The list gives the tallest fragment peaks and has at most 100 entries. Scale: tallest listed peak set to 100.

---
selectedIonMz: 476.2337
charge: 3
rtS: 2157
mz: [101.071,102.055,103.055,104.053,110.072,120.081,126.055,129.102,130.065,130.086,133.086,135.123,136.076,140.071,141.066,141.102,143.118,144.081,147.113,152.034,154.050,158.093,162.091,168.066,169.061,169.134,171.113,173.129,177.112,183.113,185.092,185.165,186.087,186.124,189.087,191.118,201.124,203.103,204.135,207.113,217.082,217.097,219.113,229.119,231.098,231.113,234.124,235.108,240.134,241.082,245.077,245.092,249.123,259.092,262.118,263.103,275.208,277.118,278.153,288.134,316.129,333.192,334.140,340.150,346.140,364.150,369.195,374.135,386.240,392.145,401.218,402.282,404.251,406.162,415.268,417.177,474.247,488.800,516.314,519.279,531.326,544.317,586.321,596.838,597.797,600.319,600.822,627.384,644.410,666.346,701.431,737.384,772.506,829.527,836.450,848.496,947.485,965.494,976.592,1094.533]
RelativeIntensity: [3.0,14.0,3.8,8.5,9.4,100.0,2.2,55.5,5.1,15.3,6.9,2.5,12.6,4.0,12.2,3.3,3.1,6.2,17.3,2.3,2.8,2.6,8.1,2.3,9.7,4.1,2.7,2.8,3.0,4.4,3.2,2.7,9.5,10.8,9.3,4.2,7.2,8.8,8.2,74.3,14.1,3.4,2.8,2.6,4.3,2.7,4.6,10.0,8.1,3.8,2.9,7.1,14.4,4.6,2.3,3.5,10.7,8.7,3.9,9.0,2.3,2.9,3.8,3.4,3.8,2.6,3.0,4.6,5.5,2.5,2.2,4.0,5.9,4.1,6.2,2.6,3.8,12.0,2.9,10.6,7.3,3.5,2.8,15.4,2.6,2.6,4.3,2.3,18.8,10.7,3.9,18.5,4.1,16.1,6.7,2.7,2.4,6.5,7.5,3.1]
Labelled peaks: 147.113 [y1], 275.208 [y2], 404.251 [y3], 519.279 [y4], 666.346 [y5], 737.384 [y6], 369.195 [y6 2+], 836.450 [y7], 965.494 [y8], 1094.533 [y9], 186.087 [b2], 129.102 [y1-H2O], 130.086 [y1-NH3], 386.240 [y3-H2O], 947.485 [y8-H2O], 474.247 [y8-H2O 2+], 169.061 [b2-NH3], 316.129 [b3-NH3], 158.093 [a2], 334.140 [internal AFD], 374.135 [internal FDE-H2O], 392.145 [internal FDE], 406.162 [internal FEE], 102.055 [imm E], 120.081 [imm F]
Best match: ANFEEVAFDEKK
How sure: 0.99
Mass error: +1.2 ppm
Matched intensity: 40%
Bond coverage: 10 of 11
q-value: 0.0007
Protein match: Protein disulfide-isomerase (P4hb, P09103)
Residues: 377-388
Measured neutral mass: 1425.679 Da
Cleavage: one end was not made by the enzyme

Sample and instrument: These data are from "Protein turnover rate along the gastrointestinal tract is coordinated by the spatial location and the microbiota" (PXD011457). Derived from Mus musculus. Cleavage enzyme: trypsin. Fragmentation by HCD.